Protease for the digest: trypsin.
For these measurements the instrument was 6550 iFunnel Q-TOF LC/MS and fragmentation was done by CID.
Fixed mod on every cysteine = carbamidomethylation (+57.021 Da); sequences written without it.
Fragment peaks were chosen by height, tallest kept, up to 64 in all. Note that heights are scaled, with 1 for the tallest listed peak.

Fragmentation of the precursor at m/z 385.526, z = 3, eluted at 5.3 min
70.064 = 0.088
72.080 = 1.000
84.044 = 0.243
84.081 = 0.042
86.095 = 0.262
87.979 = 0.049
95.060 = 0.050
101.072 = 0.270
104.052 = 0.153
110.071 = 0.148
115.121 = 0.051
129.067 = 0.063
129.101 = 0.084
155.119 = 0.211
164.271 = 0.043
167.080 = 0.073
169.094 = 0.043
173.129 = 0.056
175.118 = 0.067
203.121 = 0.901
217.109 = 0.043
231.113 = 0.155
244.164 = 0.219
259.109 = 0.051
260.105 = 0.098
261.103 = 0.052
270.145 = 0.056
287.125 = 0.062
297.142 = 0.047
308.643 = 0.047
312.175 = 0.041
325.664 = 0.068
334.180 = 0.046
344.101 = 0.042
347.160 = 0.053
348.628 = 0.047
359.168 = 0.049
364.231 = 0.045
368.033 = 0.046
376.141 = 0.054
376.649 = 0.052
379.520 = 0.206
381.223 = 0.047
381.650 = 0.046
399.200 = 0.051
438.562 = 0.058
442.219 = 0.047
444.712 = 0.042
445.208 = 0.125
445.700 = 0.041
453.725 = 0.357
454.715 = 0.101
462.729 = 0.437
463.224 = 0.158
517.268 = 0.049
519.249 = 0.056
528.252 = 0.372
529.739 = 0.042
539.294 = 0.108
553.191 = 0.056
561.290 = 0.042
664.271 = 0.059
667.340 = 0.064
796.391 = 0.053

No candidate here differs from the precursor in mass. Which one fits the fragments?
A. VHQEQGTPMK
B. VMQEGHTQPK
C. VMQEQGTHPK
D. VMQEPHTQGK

It is C, VMQEQGTHPK.

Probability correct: 0.99
Matched peaks:
244.164 y2
381.223 y3
539.294 y5
270.145 y5 2+
667.340 y6
334.180 y6 2+
796.391 y7
462.729 y8 2+
528.252 y9 2+
231.113 b2
359.168 b3
129.101 y1-H2O
325.664 y6-NH3 2+
453.725 y8-H2O 2+
519.249 y9-H2O 2+
203.121 a2
379.520 parent-H2O 3+
260.105 int. MQ
70.064 imm P
72.080 imm V
84.044 imm E-H2O
84.081 imm K-NH3
101.072 imm Q
104.052 imm M
110.071 imm H